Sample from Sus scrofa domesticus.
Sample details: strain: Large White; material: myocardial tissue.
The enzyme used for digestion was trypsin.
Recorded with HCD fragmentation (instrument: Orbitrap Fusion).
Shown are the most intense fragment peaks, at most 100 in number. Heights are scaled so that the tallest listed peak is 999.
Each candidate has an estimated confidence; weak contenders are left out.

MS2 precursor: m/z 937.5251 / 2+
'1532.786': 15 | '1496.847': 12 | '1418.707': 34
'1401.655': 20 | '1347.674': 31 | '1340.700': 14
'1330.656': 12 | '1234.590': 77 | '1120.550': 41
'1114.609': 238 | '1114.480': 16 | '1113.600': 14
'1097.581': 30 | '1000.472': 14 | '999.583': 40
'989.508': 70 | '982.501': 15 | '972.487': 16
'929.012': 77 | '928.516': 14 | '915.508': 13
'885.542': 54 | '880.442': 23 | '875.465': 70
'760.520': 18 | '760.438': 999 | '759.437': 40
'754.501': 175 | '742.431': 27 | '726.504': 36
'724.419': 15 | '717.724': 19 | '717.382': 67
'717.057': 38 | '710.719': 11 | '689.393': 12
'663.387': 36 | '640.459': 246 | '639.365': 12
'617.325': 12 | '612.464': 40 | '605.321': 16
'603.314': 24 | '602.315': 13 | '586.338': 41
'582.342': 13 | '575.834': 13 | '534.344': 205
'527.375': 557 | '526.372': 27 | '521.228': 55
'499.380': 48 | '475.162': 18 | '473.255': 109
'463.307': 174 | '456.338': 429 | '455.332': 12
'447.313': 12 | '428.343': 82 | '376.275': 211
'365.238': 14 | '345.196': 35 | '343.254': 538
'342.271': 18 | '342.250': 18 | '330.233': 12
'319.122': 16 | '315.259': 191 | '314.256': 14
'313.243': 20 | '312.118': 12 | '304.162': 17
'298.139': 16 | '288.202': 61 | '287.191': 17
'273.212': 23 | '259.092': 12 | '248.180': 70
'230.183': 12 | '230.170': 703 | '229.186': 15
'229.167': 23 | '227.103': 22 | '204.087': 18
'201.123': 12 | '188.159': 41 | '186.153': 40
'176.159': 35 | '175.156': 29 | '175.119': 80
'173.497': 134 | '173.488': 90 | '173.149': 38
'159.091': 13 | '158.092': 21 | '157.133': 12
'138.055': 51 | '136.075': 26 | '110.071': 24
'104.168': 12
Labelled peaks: y1 (376.275) | y2 (463.307) | y3 (534.344) | y4 (663.387) | y5 (760.438) | y6 (875.465) | y7 (989.508) | y8 (1120.550) | y9 (1234.590) | y10 (1347.674) | y11 (1418.707) | b1 (343.254) | b2 (456.338) | b3 (527.375) | b4 (640.459) | b5 (754.501) | b6 (885.542) | b7 (999.583) | b8 (1114.609) | b10 (1340.700) | y5-18 (742.431) | y7-17 (972.487) | y10-17 (1330.656) | b8-17 (1097.581) | a1 (315.259) | a2 (428.343) | a3 (499.380) | a4 (612.464) | a5 (726.504) | precursor-18(2+) (928.516) | precursor-17(2+) (929.012) | int(PE) (227.103) | int(PEA) (298.139) | int(NMND) (475.162) | whole tag (230.170)
Best match: (tmt)-LIAINMNDPEASK(tmt) (99%)
Mods: a TMT 6/10/11-plex tag on the N-terminus and a TMT 6/10/11-plex tag on K13
Bonds covered: 12 of 12
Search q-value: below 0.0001
Measured neutral mass: 1873.036 Da